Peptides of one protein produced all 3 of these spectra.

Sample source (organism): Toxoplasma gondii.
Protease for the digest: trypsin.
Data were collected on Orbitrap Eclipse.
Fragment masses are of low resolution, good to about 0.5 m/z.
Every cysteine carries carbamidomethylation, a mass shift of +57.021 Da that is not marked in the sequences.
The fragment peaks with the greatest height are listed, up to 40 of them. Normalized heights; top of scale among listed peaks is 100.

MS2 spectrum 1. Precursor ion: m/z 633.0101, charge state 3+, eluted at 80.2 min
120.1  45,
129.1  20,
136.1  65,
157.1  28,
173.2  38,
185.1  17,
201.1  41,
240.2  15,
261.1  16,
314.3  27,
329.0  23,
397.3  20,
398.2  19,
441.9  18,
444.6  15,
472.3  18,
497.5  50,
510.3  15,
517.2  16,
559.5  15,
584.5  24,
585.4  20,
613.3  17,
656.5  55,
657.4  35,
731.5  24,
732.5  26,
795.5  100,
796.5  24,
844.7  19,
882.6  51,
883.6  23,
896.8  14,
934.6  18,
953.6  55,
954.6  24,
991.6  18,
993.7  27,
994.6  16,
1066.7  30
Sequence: QKLM[Oxidation]IEFGDYPSVLIK, near certain, 99%
Marked peaks:
120.1  45 "immonium F",
129.1  20 "y1-18 or b2^2",
136.1  65 "immonium Y",
157.1  28 "?",
173.2  38 "?",
185.1  17 "?",
201.1  41 "?",
240.2  15 "b2-17",
261.1  16 "?",
314.3  27 "?",
329.0  23 "y6^2",
397.3  20 "?",
398.2  19 "?",
441.9  18 "?",
444.6  15 "?",
472.3  18 "y4",
497.5  50 "?",
510.3  15 "?",
517.2  16 "b4",
559.5  15 "y5",
584.5  24 "?",
585.4  20 "?",
613.3  17 "b5-17",
656.5  55 "y6",
657.4  35 "?",
731.5  24 "?",
732.5  26 "?",
795.5  100 "?",
796.5  24 "?",
844.7  19 "?",
882.6  51 "?",
883.6  23 "?",
896.8  14 "?",
934.6  18 "y8",
953.6  55 "?",
954.6  24 "?",
991.6  18 "y9",
993.7  27 "?",
994.6  16 "?",
1066.7  30 "?"

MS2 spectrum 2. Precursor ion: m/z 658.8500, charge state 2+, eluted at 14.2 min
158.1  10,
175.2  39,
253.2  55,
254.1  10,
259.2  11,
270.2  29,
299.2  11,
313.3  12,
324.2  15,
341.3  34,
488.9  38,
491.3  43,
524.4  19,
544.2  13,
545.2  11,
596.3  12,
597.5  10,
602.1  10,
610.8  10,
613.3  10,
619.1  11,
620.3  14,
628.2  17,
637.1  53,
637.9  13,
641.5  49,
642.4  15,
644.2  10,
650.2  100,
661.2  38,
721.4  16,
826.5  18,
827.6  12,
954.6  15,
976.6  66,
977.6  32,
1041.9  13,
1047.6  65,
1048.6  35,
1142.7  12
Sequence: LRAPGTTEGASTR, near certain, 99%
Marked peaks:
158.1  10 "y1-17",
175.2  39 "y1",
253.2  55 "b2-17",
254.1  10 "?",
259.2  11 "y2-17",
270.2  29 "b2",
299.2  11 "?",
313.3  12 "a3",
324.2  15 "b3-17",
341.3  34 "b3",
488.9  38 "y10^2",
491.3  43 "y5",
524.4  19 "y11^2",
544.2  13 "?",
545.2  11 "?",
596.3  12 "b6",
597.5  10 "?",
602.1  10 "?",
610.8  10 "?",
613.3  10 "?",
619.1  11 "?",
620.3  14 "y6",
628.2  17 "?",
637.1  53 "?",
637.9  13 "?",
641.5  49 "?",
642.4  15 "?",
644.2  10 "?",
650.2  100 "precursor-18^2",
661.2  38 "?",
721.4  16 "y7",
826.5  18 "b8",
827.6  12 "b8 M+1",
954.6  15 "b10",
976.6  66 "y10",
977.6  32 "y10 M+1",
1041.9  13 "?",
1047.6  65 "y11",
1048.6  35 "y11 M+1",
1142.7  12 "b12"

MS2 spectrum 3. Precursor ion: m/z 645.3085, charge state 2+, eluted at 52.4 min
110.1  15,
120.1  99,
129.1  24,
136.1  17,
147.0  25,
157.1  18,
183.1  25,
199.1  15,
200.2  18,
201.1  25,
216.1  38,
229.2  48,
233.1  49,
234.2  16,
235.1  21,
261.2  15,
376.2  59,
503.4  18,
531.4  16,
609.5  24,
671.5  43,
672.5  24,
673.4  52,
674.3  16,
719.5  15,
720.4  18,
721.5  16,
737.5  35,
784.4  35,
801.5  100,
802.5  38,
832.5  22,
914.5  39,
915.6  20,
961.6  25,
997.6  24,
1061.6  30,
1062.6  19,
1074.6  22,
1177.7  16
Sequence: LDFIQSM[Oxidation]EYK, near certain, 99%
Marked peaks:
110.1  15 "?",
120.1  99 "immonium F",
129.1  24 "?",
136.1  17 "immonium Y",
147.0  25 "?",
157.1  18 "?",
183.1  25 "?",
199.1  15 "?",
200.2  18 "?",
201.1  25 "a2",
216.1  38 "?",
229.2  48 "b2",
233.1  49 "?",
234.2  16 "?",
235.1  21 "?",
261.2  15 "?",
376.2  59 "b3",
503.4  18 "?",
531.4  16 "y8^2",
609.5  24 "?",
671.5  43 "?",
672.5  24 "?",
673.4  52 "y5",
674.3  16 "y5 M+1",
719.5  15 "?",
720.4  18 "?",
721.5  16 "?",
737.5  35 "?",
784.4  35 "y6-17",
801.5  100 "y6",
802.5  38 "y6 M+1",
832.5  22 "?",
914.5  39 "y7",
915.6  20 "y7 M+1",
961.6  25 "?",
997.6  24 "?",
1061.6  30 "y8",
1062.6  19 "y8 M+1",
1074.6  22 "?",
1177.7  16 "?"

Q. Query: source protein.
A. Spindle assembly abnormal protein 6 N-terminal domain-containing protein (TGME49_301420, A0A125YIU0).

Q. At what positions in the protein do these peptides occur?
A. QKLMIEFGDYPSVLIK (117-132), LDFIQSMEYK (158-167), LRAPGTTEGASTR (249-261).

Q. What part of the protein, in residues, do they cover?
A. They cover 39 of 263 residues (15%).